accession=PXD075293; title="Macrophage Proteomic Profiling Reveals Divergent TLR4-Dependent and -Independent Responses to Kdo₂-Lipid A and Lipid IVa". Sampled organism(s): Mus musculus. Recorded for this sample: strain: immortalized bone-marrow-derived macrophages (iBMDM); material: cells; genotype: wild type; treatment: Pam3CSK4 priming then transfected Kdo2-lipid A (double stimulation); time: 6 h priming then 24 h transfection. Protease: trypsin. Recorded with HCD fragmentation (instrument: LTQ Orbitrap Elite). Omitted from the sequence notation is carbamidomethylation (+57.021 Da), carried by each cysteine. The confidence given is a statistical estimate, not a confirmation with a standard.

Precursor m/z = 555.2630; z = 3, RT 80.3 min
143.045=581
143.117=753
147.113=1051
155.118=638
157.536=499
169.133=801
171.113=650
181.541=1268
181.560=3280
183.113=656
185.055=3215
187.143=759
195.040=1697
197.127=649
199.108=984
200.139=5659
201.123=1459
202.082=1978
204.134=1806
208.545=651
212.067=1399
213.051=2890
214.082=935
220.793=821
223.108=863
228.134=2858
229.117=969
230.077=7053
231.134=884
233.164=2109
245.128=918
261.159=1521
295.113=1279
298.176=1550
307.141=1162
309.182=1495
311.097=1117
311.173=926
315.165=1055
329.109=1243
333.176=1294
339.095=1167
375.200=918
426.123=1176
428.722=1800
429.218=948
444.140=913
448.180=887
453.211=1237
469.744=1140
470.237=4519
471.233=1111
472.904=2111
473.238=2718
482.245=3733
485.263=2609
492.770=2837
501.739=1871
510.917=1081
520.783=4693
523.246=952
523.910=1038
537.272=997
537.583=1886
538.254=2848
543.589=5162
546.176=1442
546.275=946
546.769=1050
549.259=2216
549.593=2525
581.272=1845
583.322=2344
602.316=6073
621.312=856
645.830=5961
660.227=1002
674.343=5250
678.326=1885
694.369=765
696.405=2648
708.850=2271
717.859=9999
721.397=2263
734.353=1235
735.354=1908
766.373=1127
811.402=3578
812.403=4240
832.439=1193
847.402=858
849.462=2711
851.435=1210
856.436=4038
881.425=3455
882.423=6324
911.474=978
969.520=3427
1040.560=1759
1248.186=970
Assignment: DNSGSYALCLLHEGK (0.99)
Modifications: only the fixed ones
Formula: C70H110N20O25S
Precursor error: +0.0 ppm
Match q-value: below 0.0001
From protein: Tyrosine-protein kinase SYK (Syk, P48025)
Observed mass: 1662.767 Da
Order not shown by the fragments: D1-N2
Fragment annotation: y1 = 147.113; y2 = 204.134; y3 = 333.176; y4 = 470.237; y5 = 583.322; y6 = 696.405; y7 = 856.436; y7^2 = 428.722; y8 = 969.520; y8^2 = 485.263; y9 = 1040.560; y9^2 = 520.783; y10^2 = 602.316; y11^2 = 645.830; y12^2 = 674.343; y13^2 = 717.859; b2 = 230.077; y3-18 = 315.165; y4-17 = 453.211; y13-18^2 = 708.850; y14-17^2 = 766.373; b2-18 = 212.067; b2-17 = 213.051; b5-17 = 444.140; a2 = 202.082; prec-18^3 = 549.259; prec-17^3 = 549.593